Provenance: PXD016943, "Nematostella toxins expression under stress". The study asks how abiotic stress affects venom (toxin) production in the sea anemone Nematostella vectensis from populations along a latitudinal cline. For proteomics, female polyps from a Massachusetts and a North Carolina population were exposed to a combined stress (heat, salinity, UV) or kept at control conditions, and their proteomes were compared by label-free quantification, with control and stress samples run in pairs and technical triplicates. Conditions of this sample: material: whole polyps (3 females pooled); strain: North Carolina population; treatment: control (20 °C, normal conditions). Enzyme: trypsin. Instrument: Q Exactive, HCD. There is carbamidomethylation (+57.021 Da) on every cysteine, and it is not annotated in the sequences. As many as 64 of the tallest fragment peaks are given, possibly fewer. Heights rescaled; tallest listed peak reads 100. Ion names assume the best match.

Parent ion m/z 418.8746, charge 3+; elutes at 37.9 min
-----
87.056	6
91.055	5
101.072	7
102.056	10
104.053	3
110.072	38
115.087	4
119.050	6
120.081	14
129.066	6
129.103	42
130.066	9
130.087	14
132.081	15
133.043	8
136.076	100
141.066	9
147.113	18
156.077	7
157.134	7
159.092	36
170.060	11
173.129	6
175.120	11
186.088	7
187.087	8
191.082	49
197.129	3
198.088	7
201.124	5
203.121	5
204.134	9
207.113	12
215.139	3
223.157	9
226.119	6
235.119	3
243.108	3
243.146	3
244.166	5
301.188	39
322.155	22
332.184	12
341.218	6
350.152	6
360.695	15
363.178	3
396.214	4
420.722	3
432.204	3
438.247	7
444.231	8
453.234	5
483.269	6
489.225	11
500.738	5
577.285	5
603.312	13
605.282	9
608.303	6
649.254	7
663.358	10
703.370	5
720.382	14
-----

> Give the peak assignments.
y1	147.113
y2	204.134
y3	301.188
y4	438.247
y6	663.358
y6 2+	332.184
y7	720.382
y7 2+	360.695
y8 2+	396.214
y10 2+	453.234
b2	350.152
y1-H2O	129.103
y1-NH3	130.087
a2	322.155
internal GA	129.066
internal GGA	186.088
internal PQ	226.119
internal HP	235.119
internal GGAG	243.108
internal PQH	363.178
imm Q	101.072
imm H	110.072
imm Y	136.076
imm W	159.092

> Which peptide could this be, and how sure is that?
#1 YWGGAGPQHPGK (prob. 99%)